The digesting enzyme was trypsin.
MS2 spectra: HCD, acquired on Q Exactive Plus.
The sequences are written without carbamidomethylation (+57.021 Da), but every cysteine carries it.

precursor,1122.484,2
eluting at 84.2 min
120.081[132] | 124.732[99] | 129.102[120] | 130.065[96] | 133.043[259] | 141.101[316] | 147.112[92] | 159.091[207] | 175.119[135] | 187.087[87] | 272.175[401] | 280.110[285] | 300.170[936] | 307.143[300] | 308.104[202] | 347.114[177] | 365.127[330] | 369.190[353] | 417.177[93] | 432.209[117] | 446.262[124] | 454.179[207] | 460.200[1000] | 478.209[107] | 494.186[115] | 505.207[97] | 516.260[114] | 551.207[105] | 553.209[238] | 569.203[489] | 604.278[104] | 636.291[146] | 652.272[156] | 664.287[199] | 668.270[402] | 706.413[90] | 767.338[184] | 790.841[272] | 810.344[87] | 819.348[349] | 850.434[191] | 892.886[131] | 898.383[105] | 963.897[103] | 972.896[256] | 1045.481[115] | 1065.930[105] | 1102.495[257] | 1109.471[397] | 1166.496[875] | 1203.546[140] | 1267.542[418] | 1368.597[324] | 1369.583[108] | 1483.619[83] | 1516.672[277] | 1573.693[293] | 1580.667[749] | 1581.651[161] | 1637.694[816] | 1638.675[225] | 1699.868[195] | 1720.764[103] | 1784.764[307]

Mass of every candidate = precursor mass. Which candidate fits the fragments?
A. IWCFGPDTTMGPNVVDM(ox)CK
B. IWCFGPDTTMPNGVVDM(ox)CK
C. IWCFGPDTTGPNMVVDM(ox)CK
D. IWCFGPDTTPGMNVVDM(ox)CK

C; IWCFGPDTTGPNMVVDM(ox)CK. A count of matched b and y ions gives 21 for A, 21 for B, 23 for C and 21 for D.

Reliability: high
Annotation: imm. F = 120.081, y1-H2O = 129.102, imm. C(cam) = 133.043, y1 = 147.112, imm. W = 159.091, a2 = 272.175, internal CF-CO = 280.110, b2 = 300.170, y2 = 307.143, internal CF = 308.104, internal WC = 347.114, internal CFG = 365.127, internal FGPD = 417.177, a3 = 432.209, y3 = 454.179, b3 = 460.200, internal WCF = 494.186, y4-CH4SO = 505.207, internal WCFG = 551.207, y4 = 569.203, y5-CH4SO = 604.278, a5 = 636.291, b5 = 664.287, y5 = 668.270, y6 = 767.338, y14++ = 790.841, y15-H2O++ = 810.344, y15++ = 819.348, y16++ = 892.886, y7 = 898.383, y17-H2O++ = 963.897, y17++ = 972.896, y9-CH4SO = 1045.481, y18++ = 1065.930, y10-CH4SO = 1102.495, y9 = 1109.471, y10 = 1166.496, y11-CH4SO = 1203.546, y11 = 1267.542, y12 = 1368.597, y13 = 1483.619, y14-CH4SO = 1516.672, y15-CH4SO = 1573.693, y14 = 1580.667, y15 = 1637.694, y16-CH4SO = 1720.764, y16 = 1784.764